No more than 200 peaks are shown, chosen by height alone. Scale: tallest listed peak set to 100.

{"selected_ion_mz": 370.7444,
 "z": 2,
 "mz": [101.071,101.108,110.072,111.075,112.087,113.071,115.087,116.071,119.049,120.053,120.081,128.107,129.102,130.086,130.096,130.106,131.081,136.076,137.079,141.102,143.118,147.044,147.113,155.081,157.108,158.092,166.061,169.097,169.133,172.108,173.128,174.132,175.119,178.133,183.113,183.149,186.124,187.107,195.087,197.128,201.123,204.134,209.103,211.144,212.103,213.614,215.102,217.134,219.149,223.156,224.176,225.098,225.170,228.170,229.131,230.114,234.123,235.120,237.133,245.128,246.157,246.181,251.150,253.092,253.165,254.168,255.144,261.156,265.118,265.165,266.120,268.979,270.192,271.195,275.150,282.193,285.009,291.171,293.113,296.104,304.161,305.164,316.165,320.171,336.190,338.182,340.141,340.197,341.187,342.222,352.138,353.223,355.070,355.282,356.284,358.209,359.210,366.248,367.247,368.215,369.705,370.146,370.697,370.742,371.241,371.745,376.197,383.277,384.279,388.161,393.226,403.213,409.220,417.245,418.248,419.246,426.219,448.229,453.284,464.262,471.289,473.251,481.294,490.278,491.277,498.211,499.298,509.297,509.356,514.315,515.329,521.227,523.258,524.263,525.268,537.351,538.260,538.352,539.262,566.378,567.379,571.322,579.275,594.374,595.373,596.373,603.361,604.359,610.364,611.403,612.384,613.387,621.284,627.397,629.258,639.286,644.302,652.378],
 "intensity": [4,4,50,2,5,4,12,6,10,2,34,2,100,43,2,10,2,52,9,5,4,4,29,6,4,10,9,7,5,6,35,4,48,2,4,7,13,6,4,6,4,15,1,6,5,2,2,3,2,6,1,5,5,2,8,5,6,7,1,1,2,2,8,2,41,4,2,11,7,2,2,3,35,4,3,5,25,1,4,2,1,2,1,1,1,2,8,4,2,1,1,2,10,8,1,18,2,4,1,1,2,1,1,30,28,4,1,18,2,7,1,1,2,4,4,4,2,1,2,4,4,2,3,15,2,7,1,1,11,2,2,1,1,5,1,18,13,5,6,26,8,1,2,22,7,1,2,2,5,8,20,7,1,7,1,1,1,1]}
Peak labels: 101.108: Imm-K, 112.087: Imm-R-NH3, 129.102: y1-H2O, 130.086: y1-NH3, 130.106: y1-H2O+i, 147.113: y1, 186.124: y2-H2O, 187.107: y2-NH3, 204.134: y2, 212.103: internal-PGG, 253.165: b2-NH3, 254.168: b2-NH3+i, 261.156: y3, 270.192: b2, 271.195: b2+i, 340.197: y4-H2O, 355.282: a3, 356.284: a3+i, 358.209: y4, 359.210: y4+i, 366.248: b3-NH3, 367.247: internal-RIP, 370.742: parent²⁺, 371.241: parent²⁺+i, 371.745: parent²⁺+2i, 383.277: b3, 384.279: b3+i, 471.289: y5, 509.356: a5, 537.351: b5, 538.352: b5+i, 566.378: a6, 567.379: a6+i, 594.374: b6, 595.373: b6+i, 596.373: b6+2i, 610.364: y6-NH3, 627.397: y6
Assignment: IRIPGGK (prob. 99%)
Precursor mass error: +5.1 ppm; Explained intensity: 45%; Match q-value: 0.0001; Protein match: Rho GDP-dissociation inhibitor (rdi-1, Q7RVX7); Position in protein: 131-137; Taxon: Neurospora crassa; Precursor neutral mass: 739.474 Da; Order not shown by the fragments: none

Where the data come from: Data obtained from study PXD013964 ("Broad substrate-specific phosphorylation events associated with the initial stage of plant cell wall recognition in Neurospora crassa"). Sample: Neurospora crassa. Sample details: strain: FGSC 2489; genotype: wild type; medium: Vogel's salts, pre-grown on 2% sucrose; treatment: glucomannodextrins; dose: 2 mM; time: 2 minute. The digestion used trypsin. What were the spectra measured on? Q Exactive.